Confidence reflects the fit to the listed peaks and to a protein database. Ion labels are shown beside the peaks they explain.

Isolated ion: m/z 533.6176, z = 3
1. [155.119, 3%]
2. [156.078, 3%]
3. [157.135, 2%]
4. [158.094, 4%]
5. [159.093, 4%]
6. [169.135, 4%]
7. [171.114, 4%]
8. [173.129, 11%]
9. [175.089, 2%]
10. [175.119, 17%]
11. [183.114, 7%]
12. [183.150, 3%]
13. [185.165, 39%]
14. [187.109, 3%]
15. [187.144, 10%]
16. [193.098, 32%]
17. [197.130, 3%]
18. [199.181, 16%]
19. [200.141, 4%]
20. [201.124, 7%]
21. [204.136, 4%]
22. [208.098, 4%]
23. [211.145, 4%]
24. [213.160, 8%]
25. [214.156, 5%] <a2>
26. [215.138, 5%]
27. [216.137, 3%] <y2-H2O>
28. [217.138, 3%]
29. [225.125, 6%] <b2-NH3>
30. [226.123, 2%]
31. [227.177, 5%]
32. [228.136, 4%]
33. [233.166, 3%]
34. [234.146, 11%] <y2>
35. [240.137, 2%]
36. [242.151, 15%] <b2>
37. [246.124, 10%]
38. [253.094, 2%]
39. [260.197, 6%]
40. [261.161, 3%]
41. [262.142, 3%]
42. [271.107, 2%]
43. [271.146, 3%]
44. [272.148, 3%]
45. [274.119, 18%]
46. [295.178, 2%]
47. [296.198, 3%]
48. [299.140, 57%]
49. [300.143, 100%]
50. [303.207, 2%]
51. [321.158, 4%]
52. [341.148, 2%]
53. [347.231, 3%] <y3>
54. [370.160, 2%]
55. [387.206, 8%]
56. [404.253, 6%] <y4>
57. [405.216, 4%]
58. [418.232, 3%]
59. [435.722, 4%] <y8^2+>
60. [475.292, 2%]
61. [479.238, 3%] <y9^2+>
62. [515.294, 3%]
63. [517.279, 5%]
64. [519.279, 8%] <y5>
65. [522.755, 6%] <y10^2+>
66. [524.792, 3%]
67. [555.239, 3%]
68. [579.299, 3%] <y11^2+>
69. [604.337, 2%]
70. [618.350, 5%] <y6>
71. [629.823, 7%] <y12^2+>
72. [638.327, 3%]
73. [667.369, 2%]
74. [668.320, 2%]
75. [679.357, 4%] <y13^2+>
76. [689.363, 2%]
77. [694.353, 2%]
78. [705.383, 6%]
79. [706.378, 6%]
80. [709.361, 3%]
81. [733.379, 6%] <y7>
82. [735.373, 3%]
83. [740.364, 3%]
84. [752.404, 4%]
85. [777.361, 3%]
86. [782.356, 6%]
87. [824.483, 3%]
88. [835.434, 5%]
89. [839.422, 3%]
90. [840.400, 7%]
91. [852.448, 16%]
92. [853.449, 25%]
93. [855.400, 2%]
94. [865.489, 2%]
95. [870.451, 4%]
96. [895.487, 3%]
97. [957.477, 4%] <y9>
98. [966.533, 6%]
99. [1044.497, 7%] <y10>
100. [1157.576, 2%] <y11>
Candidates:
1. LQVTLSSHDVN[+0.9840]GLSK: very strong
Chemical formula: C68H115N19O25; Intensity explained: 15%; Bonds covered: 12 of 14; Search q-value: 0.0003; Precursor neutral mass: 1597.831 Da; Order not shown by the fragments: L1-Q2, S14-K15

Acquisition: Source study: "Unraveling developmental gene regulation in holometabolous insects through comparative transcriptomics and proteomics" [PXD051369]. Organism of origin: Bombyx mori. Sample conditions: material: whole animal; time: pupa, day 3 post-pupation; stage: pupa. Protease for the digest: trypsin. The peptide ions were fragmented by HCD; the mass spectrometer was Orbitrap Exploris 480.